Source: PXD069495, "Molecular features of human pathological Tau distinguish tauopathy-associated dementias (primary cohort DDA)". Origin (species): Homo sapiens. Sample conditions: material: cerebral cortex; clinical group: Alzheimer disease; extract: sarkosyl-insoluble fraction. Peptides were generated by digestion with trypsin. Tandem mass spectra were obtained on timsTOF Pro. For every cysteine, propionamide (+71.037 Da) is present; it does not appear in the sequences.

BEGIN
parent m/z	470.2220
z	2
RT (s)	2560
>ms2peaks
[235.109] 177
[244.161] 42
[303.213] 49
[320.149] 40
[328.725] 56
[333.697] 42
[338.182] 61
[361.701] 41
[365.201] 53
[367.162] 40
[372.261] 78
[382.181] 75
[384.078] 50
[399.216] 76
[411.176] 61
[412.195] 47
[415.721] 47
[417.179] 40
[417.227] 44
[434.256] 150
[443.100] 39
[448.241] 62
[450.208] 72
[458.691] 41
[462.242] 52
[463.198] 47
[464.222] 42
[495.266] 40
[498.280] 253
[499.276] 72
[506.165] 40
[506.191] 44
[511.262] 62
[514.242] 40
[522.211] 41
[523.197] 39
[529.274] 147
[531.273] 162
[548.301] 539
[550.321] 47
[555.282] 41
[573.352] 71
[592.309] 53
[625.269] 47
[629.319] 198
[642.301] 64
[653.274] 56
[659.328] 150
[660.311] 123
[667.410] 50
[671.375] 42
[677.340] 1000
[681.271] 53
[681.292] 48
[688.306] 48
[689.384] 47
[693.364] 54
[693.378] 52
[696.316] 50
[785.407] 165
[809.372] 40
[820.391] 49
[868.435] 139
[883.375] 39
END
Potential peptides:
1. DFENMKR: 95%
Mods: none
Chemical formula: C39H62N12O13S
Precursor mass error: +1.5 ppm
Matched intensity: 42%
Bond coverage: 4 of 6
Species: Homo sapiens
Matched peaks:
  303.213 y2
  434.256 y3
  548.301 y4
  677.340 y5
  506.191 b4
  417.227 y3-NH3
  531.273 y4-NH3
  659.328 y5-H2O
  660.311 y5-NH3
  235.109 a2